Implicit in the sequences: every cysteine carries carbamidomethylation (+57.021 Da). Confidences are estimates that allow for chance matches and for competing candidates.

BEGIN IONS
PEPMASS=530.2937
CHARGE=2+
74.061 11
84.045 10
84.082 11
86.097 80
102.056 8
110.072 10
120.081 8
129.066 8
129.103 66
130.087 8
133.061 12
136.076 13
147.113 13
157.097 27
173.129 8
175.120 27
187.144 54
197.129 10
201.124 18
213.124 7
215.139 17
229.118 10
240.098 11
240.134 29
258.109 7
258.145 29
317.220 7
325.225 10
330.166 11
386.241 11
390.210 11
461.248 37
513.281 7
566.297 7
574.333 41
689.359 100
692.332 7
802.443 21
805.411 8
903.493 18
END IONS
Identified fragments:
mz,ion
175.120,y1 +R
390.210,y3 +TN
461.248,y4 +A
574.333,y5 +I
689.359,y6 +D
802.443,y7 +I
903.493,y8 +T
157.097,b2 +GV
258.145,b3 +T
240.134,b3-H2O
129.103,a2
173.129,VT-CO internal
187.144,TI-CO internal
197.129,TI-H2O internal
201.124,VT internal
215.139,TI internal
229.118,ID internal
330.166,TID internal
74.061,imm T
86.097,imm L/I
Proposed peptides:
#1 GVTIDIATNR (confident, 99%)
Elemental formula: C44H78N14O16
Share of listed intensity explained: 77%
Bond coverage: 7 of 9
Protein: Elongation factor 1 alpha-like protein (SMACR_06156, A0A8S8ZEB7)
Organism: Sordaria macrospora
Order not shown by the fragments: G1-V2, T8-N9

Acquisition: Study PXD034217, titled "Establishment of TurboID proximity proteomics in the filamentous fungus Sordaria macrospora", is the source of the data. Species: Sordaria macrospora. The sample: material: mycelium; medium: Sordaria Westergaard's medium with 50 nM biotin and 40 mg/L arginine; time: 4 days growth; treatment: biotin boost 10 µM, 30 min; extract: biotin affinity purification (Strep-Tactin). Enzyme used for proteolysis: trypsin. For these measurements the instrument was Q Exactive HF. Processing: isotope clusters collapsed and converted to charge 1; other peaks left as measured.